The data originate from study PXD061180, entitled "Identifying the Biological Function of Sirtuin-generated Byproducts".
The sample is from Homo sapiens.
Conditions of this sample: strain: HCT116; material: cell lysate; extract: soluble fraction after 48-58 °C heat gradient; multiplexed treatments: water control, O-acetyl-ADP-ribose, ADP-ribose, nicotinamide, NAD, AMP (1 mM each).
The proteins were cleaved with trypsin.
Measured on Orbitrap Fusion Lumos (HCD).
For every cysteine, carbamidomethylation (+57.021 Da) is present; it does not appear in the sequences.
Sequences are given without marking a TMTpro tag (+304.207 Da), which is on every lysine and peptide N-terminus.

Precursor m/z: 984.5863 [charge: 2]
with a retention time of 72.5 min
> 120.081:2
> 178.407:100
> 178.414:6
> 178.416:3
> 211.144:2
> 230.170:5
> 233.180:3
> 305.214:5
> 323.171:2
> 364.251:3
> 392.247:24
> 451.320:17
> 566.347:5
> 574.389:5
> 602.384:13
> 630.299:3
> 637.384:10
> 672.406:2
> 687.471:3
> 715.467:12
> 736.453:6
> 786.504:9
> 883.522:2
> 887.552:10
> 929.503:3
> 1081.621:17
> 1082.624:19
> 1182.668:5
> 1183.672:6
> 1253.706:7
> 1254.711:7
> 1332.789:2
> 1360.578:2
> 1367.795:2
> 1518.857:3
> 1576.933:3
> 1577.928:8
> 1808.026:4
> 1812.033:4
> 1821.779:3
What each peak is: 451.320: y1, 566.347: y2, 637.384: y3, 736.453: y4, 883.522: y5, 1081.621: y7, 1182.668: y8, 1253.706: y9, 1576.933: y12, 392.247: b1, 602.384: b3, 715.467: b4, 786.504: b5, 887.552: b6, 364.251: a1, 574.389: a3, 687.471: a4, 211.144: int. PL, 120.081: Imm-F, 305.214: intact tag, 1082.624: y7 iso1, 1183.672: y8 iso1, 1254.711: y9 iso1
Assignment: SPLIATPTFVADK
Probability: 99%
Mods: only the fixed ones; Elemental formula: C79[13C]14H152N16[15N]4O25; Monoisotopic mass: 1967.1589 Da; Matched intensity: 55%; Cleavages seen: 10 of 12; Protein match: Nuclear receptor subfamily 2 group C member 2 (NR2C2, P49116); Residues: 219-231; Protein's organism: Homo sapiens; Order not fixed by the main ion series: P2-L3, P7-T8